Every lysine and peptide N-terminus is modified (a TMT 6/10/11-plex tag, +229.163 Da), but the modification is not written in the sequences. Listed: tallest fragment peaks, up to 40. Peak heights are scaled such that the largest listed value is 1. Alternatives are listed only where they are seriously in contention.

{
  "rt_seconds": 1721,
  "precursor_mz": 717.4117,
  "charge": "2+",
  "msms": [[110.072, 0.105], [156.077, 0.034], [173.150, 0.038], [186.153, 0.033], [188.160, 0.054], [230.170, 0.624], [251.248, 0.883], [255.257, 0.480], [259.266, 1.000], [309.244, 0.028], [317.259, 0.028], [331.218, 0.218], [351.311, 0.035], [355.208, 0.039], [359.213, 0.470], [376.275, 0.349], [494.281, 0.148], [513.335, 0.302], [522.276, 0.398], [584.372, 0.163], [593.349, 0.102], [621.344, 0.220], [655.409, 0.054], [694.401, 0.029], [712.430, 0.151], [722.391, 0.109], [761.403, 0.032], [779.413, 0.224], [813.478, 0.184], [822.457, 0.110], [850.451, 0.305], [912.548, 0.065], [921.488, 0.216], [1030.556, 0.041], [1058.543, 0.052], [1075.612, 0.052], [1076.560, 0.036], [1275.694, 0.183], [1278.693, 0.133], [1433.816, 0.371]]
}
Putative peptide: EYVTGAAHK (prob. 0.99)
Modified residues: only the fixed ones | Precursor error: +0.6 ppm | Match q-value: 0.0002 | Taxon: Pisum sativum | Neutral mass: 1432.809 Da | Order not fixed by the main ion series: none
Peaks accounted for:
m/z 376.275: y1
m/z 513.335: y2
m/z 584.372: y3
m/z 655.409: y4
m/z 712.430: y5
m/z 813.478: y6
m/z 912.548: y7
m/z 1075.612: y8
m/z 359.213: b1
m/z 522.276: b2
m/z 621.344: b3
m/z 722.391: b4
m/z 779.413: b5
m/z 850.451: b6
m/z 921.488: b7
m/z 1058.543: b8
m/z 761.403: b5-H2O
m/z 331.218: a1
m/z 494.281: a2
m/z 593.349: a3
m/z 694.401: a4
m/z 822.457: a6
m/z 1030.556: a8
m/z 1433.816: prec
m/z 110.072: H immonium
m/z 230.170: cleaved tag

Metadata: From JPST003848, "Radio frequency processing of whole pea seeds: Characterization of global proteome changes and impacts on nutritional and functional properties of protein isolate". The sample was prepared from Lathyrus oleraceus subsp. oleraceus. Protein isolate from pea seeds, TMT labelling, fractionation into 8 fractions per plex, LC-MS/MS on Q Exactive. Conditions of this sample: material: seed protein isolate. For digestion, trypsin was used. The data come from Q Exactive.